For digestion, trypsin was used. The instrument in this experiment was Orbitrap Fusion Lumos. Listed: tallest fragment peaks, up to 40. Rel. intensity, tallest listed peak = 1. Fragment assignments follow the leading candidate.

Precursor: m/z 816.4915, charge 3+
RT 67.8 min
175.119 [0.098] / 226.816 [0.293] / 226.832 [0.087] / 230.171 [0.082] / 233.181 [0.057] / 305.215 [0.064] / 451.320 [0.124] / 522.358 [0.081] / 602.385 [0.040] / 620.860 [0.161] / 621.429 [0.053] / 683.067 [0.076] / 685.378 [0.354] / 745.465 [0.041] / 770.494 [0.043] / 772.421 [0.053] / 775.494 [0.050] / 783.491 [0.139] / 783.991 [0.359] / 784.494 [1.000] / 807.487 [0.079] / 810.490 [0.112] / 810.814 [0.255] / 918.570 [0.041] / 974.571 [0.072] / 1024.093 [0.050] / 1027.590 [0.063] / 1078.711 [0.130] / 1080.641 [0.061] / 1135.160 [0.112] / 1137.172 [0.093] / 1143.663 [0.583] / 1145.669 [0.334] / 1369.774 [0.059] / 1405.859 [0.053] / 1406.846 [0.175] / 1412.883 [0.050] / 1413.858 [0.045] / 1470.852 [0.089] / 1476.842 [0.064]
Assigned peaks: 685.378 -> y13++, 810.814 -> p-NH3+++, 620.860 -> y12++, 1078.711 -> b4+, 810.490 -> p-H2O+++, 175.119 -> y1+, 1137.172 -> b16++, 974.571 -> b13++, 305.215 -> whole tag, 1027.590 -> y10+, 1080.641 -> b15++, 1369.774 -> y13+, 1024.093 -> b14++, 770.494 -> y7+
Proposed sequence: (tmtpro)-K(tmtpro)LLDEGRAGENVGVLLR (very high)
PTMs: a TMTpro tag on the N-terminus and a TMTpro tag on K1
Calculated mass: 2446.4517 Da
Error: +0.4 ppm
Explained intensity: 28%
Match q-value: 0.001
Order not shown by the fragments: K1-D4, G6-R7, A8-E10, N11-G13